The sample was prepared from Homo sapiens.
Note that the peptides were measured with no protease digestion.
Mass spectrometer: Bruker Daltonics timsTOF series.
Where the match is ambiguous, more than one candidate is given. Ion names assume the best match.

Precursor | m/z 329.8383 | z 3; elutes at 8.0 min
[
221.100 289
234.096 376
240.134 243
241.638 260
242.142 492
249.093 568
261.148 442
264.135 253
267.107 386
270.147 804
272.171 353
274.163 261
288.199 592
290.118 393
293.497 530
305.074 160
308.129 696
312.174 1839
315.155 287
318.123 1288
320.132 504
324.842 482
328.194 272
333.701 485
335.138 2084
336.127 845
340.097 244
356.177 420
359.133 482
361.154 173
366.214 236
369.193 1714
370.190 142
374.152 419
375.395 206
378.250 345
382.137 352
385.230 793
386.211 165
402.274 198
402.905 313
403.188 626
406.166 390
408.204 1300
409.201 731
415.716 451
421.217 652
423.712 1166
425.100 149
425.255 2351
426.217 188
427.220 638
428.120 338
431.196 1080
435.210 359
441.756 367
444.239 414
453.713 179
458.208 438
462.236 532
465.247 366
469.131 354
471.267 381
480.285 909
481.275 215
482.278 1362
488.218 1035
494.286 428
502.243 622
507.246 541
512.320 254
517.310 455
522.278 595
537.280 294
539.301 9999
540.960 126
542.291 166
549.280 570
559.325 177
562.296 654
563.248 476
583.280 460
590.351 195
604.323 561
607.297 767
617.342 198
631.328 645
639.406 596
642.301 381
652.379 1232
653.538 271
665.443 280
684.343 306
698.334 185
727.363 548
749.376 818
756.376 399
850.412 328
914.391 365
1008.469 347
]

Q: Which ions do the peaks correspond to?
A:
288.199,y2 +RL
425.255,y3 +H
482.278,y4 +G
241.638,y4^2
539.301,y5 +G
270.147,y5^2
652.379,y6 +L
249.093,b2 +(pyro)-QH
336.127,b3 +S
563.248,b6 +LGG
465.247,y4-NH3
522.278,y5-NH3
318.123,b3-H2O
431.196,b4-H2O
488.218,b5-H2O
221.100,a2
308.129,a3
408.204,internal GGHR
409.201,internal GGHR+i

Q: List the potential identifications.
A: (pyro)-QHSLGGHRL [almost certain]

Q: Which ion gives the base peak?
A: m/z 539.301 is identified as y5, representing the last 5 residues (GGHRL), charge 1+.

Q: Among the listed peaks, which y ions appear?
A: y2, y3, y4, y5 and y6.

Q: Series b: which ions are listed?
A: b2, b3 and b6.